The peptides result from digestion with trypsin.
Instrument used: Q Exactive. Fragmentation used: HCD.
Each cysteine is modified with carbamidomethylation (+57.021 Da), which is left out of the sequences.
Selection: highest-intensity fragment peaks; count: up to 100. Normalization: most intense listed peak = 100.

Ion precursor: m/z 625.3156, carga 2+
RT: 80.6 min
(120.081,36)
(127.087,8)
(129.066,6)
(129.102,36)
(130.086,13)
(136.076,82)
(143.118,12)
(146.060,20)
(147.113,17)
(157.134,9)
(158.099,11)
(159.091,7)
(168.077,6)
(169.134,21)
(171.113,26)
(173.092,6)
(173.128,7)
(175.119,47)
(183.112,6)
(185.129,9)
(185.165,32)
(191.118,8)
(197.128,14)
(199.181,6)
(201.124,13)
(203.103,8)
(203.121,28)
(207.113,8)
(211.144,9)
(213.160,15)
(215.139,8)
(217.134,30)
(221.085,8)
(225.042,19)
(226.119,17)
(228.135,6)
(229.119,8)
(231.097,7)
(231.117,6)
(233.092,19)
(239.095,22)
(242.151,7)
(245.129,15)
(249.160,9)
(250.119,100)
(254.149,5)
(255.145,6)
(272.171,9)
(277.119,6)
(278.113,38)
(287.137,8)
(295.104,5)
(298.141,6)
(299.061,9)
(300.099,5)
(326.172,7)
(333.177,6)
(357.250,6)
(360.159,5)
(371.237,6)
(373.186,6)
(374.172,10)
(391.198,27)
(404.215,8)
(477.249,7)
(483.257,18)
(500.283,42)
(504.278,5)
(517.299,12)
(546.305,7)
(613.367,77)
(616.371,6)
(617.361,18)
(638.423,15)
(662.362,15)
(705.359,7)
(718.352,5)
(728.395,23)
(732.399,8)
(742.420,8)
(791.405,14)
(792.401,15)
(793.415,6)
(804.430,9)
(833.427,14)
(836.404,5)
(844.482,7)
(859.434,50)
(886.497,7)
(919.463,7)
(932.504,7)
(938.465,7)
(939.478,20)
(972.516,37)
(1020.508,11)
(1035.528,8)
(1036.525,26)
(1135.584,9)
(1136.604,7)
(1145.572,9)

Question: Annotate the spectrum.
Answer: 175.119 -> y1 +R, 500.283 -> y4 +PVE, 613.367 -> y5 +I, 728.395 -> y6 +D, 859.434 -> y7 +M, 972.516 -> y8 +I, 1135.584 -> y9 +Y, 278.113 -> b2 +NY, 391.198 -> b3 +I, 287.137 -> y2-NH3, 483.257 -> y4-NH3, 373.186 -> b3-H2O, 374.172 -> b3-NH3, 250.119 -> a2, 326.172 -> internal-DIP, 360.159 -> internal-IMD, 136.076 -> immonium Y

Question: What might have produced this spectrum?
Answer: NYIMDIPVER
Conf.: 99%

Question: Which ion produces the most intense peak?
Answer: The peak at m/z 250.119 is assigned to a2, which represents the first 2 residues (NY), charge 1+, minus CO.

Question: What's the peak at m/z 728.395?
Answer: The signal at m/z 728.395 corresponds to y6, namely the last 6 residues (DIPVER), charge 1+.

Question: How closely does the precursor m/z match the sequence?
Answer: Using the theoretical m/z of 625.3159, one obtains an error of -0.5 ppm.